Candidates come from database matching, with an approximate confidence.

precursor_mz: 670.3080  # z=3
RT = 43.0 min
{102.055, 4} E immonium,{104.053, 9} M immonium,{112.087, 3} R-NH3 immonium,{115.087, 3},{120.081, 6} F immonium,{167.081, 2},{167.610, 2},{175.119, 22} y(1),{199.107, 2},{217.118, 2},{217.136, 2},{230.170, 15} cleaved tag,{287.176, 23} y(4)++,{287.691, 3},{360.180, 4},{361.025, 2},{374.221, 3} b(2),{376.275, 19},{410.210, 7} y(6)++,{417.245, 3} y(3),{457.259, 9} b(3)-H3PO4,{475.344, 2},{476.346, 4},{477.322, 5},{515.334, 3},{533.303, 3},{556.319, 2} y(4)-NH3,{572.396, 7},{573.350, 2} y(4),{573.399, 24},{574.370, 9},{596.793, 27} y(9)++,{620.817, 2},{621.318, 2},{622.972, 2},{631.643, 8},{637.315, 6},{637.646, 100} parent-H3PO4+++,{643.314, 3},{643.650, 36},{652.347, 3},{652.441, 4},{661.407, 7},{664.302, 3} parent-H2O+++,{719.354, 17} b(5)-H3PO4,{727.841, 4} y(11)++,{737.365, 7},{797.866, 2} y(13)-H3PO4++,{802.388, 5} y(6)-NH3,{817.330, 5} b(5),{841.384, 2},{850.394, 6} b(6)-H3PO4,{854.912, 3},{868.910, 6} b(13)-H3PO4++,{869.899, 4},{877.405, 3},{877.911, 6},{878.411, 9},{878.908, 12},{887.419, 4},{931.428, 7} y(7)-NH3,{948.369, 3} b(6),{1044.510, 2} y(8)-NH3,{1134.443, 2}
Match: (tmt)-SGT(ph)FDMLEMDRLER
Estimated probability: 95%
Other candidates: (tmt)-S(ph)GTFDMLEMDRLER (5%)
Calculated mass: 2007.8998 Da; Error: +1.2 ppm; Bond coverage: 8 of 13; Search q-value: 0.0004; Protein match: 4'-phosphopantetheine phosphatase (pank4, A0A8M2B2I2); Residues: 404-417; Organism: Danio rerio; Neutral mass: 2007.902 Da; Order not shown by the fragments: S1-G2, F4-D5, L7-E8, M9-D10, L12-E13

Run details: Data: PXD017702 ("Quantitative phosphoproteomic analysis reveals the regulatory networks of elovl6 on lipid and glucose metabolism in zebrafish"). The sample was taken from Danio rerio. Conditions of this sample: material: liver; extract: IMAC phosphopeptide enrichment; tmt mix: wild type and elovl6 knockout livers. The digesting enzyme was trypsin. The instrument was Q Exactive Plus, and the fragmentation method was HCD.